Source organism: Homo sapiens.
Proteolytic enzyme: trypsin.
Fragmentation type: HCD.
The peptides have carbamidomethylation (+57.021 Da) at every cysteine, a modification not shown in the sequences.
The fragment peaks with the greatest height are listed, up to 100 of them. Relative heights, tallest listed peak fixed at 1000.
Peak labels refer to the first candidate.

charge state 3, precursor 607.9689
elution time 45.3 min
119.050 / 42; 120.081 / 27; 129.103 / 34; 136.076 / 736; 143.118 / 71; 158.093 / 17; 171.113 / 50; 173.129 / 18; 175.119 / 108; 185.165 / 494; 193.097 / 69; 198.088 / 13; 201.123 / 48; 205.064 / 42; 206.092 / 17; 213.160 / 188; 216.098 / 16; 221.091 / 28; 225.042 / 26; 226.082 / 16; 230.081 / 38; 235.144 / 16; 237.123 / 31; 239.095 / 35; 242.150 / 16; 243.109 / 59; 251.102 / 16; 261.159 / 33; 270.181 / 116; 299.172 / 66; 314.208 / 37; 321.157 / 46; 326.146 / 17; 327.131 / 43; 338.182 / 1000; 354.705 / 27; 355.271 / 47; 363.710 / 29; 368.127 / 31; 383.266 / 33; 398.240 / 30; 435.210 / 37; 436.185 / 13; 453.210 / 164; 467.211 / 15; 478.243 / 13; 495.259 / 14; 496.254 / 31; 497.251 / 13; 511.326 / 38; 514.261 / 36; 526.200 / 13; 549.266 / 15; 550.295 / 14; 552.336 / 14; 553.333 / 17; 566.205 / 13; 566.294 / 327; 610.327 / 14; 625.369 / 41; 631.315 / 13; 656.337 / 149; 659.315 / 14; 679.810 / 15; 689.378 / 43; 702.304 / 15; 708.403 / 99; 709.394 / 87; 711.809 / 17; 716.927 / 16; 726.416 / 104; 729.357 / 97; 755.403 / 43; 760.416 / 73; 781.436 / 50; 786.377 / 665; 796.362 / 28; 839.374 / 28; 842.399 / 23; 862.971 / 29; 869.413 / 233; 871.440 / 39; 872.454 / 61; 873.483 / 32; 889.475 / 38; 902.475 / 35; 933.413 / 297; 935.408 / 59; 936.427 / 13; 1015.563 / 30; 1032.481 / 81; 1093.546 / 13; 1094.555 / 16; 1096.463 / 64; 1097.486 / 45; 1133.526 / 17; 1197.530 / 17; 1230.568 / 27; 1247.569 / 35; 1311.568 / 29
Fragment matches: immonium Y (136.076) | int(GL-CO) (143.118) | y1-NH3 (158.093) | int(GL) (171.113) | y1 (175.119) | a2 (185.165) | int(GY-CO) (193.097) | int(NT-H2O) (198.088) | int(M(+15.99)G) (205.064) | b2 (213.160) | int(NT) (216.098) | int(GY) (221.091) | int(LQ) (242.150) | int(QN) (243.109) | b3 (270.181) | int(GLQ) (299.172) | y2-NH3 (321.157) | y2 (338.182) | a4 (355.271) | int(YM(+15.99)G) (368.127) | b4 (383.266) | int(VGLQ) (398.240) | y7-CH4SO²⁺ (435.210) | y3-NH3 (436.185) | y3 (453.210) | y7²⁺ (467.211) | b5 (511.326) | int(NTYM(+15.99)) (526.200) | y4-NH3 (549.266) | y4 (566.294) | b6 (625.369) | b7-H2O (708.403) | b7-NH3 (709.394) | y11-NH3²⁺ (711.809) | b7 (726.416) | y5 (729.357) | y6 (786.377) | y13-H2O²⁺ (796.362) | y7-CH4SO (869.413) | b8-NH3 (872.454) | b8 (889.475) | y7 (933.413) | y8-CH4SO (1032.481) | y9-CH4SO (1133.526) | y9 (1197.530) | y10-CH4SO (1247.569) | y10 (1311.568)
Ranking:
  LVGLQNTYM(+15.99)GYLDYR - 99%
Elemental formula: C82H124N20O25S | Calculated monoisotopic mass: 1820.8767 Da | Precursor error: +4.5 ppm | Matched intensity: 78% | Backbone bonds with an ion: 13 of 14 | Organism: Homo sapiens | Neutral mass: 1820.885 Da